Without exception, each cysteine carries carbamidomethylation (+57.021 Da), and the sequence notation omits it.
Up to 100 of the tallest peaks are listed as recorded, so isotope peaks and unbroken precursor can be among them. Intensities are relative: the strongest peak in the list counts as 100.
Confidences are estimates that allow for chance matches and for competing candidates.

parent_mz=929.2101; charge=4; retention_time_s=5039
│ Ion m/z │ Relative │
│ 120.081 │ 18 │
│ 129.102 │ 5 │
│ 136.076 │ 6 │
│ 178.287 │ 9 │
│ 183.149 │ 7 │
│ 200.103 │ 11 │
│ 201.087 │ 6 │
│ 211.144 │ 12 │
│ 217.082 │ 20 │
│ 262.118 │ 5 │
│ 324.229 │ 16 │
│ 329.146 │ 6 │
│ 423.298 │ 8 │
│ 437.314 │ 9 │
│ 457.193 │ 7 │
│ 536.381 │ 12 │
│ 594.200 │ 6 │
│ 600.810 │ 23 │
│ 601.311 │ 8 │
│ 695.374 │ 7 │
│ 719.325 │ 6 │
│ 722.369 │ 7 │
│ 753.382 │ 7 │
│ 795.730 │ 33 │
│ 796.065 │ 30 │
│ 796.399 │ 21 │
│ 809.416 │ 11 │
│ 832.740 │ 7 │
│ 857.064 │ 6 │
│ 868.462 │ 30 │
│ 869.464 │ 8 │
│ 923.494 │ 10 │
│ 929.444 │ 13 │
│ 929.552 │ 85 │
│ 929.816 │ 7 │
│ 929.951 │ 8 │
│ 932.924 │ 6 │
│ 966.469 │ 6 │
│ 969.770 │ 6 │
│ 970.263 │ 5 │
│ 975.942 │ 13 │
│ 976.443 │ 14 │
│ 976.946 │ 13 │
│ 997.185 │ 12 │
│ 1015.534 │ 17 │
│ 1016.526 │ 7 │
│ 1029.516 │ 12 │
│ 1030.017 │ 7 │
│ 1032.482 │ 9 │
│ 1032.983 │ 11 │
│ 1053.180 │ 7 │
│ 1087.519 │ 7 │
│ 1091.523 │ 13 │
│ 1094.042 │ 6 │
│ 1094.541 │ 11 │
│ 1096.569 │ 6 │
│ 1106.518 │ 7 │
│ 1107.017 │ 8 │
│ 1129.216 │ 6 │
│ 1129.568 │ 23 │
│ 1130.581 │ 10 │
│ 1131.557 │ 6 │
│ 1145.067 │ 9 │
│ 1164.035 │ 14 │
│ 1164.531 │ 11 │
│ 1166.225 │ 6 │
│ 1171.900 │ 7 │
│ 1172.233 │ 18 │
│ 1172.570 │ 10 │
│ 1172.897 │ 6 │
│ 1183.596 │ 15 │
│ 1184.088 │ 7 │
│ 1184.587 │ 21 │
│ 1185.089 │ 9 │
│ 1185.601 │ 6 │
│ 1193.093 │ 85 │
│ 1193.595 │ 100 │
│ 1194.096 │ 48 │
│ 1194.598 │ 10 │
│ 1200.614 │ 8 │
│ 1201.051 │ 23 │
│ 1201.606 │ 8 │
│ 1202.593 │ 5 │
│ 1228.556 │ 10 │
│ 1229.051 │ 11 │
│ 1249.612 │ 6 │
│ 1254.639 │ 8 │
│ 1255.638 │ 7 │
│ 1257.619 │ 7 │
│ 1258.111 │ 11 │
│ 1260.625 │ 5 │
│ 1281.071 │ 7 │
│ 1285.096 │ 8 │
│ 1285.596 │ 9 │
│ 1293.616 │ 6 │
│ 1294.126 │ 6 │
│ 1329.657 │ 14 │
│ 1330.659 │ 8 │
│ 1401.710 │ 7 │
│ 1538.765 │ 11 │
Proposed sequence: IPLIVCGDFNAEPTEEVYKHFASSSLNLNSAYK
Match confidence: 95%
Theoretical neutral mass: 3712.8083 Da
Precursor mass error: +0.8 ppm
Bonds covered: 18 of 32
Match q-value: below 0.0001
From protein: Nocturnin (NOCT, Q9UK39)
Residues: 317-349
Precursor neutral mass: 3712.811 Da
Assignments:
| m/z | ion |
|---|---|
| 695.37 | y6 |
| 809.42 | y7 |
| 1096.57 | y10 |
| 1183.60 | y11 |
| 1254.64 | y12 |
| 1401.71 | y13 |
| 1538.77 | y14 |
| 1029.52 | y18^2+ |
| 1094.04 | y19^2+ |
| 1193.09 | y21^2+ |
| 795.73 | y21^3+ |
| 1257.62 | y22^2+ |
| 211.14 | b2 |
| 324.23 | b3 |
| 437.31 | b4 |
| 536.38 | b5 |
| 868.46 | b8 |
| 1015.53 | b9 |
| 1129.57 | b10 |
| 1200.61 | b11 |
| 1329.66 | b12 |
| 129.10 | y1-18 |
| 1184.59 | y21-17^2+ |
| 183.15 | a2 |
| 201.09 | int(AE) |
| 262.12 | int(FN) |
| 423.30 | int(PLIV) |
| 457.19 | int(EPTE) |
| 719.33 | int(PTEEVY) |
| 120.08 | imm F |
| 136.08 | imm Y |
| 796.07 | y21^3+ M+1 |
| 796.40 | y21^3+ M+2 |
| 869.46 | b8 M+1 |
| 1030.02 | y18^2+ M+1 |
| 1094.54 | y19^2+ M+1 |
| 1130.58 | b10 M+1 |
| 1185.09 | y21-17^2+ M+1 |
| 1193.60 | y21^2+ M+1 |
| 1194.10 | y21^2+ M+2 |
| 1194.60 | y21^2+ M+3 |
| 1255.64 | y12 M+1 |
| 1258.11 | y22^2+ M+1 |
| 1330.66 | b12 M+1 |

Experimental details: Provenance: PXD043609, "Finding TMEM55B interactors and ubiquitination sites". This sample is of Homo sapiens origin. The sample: strain: U2OS; material: cells; genotype: overexpression of TMEM55B-GFP; extract: GFP immunoprecipitation, gel bands. Proteolysis: trypsin. Mass spectrometer: Orbitrap Fusion Lumos. Fragmentation method: HCD.